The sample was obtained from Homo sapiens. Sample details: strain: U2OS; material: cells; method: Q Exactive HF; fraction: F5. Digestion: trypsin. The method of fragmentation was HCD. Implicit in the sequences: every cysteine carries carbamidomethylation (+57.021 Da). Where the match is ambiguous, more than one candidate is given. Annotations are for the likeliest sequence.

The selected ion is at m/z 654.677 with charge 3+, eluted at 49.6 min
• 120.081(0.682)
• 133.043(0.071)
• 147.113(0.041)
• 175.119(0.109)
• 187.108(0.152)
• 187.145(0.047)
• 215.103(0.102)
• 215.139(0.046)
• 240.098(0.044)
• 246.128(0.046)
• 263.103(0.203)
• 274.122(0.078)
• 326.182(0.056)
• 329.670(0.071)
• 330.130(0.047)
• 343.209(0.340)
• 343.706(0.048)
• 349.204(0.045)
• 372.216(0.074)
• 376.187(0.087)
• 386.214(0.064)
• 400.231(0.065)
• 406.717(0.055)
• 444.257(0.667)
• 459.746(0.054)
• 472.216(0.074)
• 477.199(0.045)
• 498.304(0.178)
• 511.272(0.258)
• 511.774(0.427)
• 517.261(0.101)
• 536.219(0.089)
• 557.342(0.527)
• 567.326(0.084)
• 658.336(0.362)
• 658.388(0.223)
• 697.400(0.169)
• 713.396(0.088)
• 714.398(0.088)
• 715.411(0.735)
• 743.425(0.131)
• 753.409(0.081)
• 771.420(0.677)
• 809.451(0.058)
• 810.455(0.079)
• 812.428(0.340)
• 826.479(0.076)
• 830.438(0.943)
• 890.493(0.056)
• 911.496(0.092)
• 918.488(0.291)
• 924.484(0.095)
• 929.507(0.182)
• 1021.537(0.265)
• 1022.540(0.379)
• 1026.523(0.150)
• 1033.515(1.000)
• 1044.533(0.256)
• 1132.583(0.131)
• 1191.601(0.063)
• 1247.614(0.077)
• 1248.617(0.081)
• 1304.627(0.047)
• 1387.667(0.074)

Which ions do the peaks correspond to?
imm. F at 120.081, imm. C(cam) at 133.043, y_1+ at 175.119, internal-DV-CO at 187.108, internal-TL-CO at 187.145, internal-DV at 215.103, internal-TL at 215.139, internal-LC-CO at 246.128, internal-FD at 263.103, internal-LC at 274.122, y_3-NH3+ at 326.182, b_5++ at 329.670, internal-DVD at 330.130, y_3+ at 343.209, y_7-H2O++ at 349.204, internal-LFD at 376.187, b_6++ at 386.214, y_8-H2O++ at 406.717, y_4+ at 444.257, b_7++ at 459.746, internal-FDVD at 477.199, b_4+ at 498.304, b_8++ at 517.261, internal-CLFD at 536.219, y_5+ at 557.342, b_5+ at 658.336, y_6+ at 658.388, y_7-H2O+ at 697.400, y_7+ at 715.411, a_6+ at 743.425, b_6-H2O+ at 753.409, b_6+ at 771.420, y_8-H2O+ at 812.428, y_8+ at 830.438, a_7+ at 890.493, y_9-H2O+ at 911.496, b_7+ at 918.488, y_9+ at 929.507, y_10-H2O+ at 1026.523, b_8+ at 1033.515, y_10+ at 1044.533, b_9+ at 1132.583, y_11+ at 1191.601, b_10+ at 1247.614, b_10+ isotope at 1248.617, b_11+ at 1304.627, b_12-H2O+ at 1387.667

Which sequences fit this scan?
ERVLCLFDVDGTLTPAR (prob. 99%)

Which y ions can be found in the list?
y1, y3, y4, y5, y6, y7, y8, y9, y10 and y11.

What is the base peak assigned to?
The peak at m/z 1033.515 comes from b_8+, that is, the first 8 residues (ERVLCLFD), charge 1+.

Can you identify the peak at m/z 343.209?
That peak, m/z 343.209, is y_3+: the last 3 residues (PAR), charge 1+.

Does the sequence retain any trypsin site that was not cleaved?
1, on the C-terminal side of R2.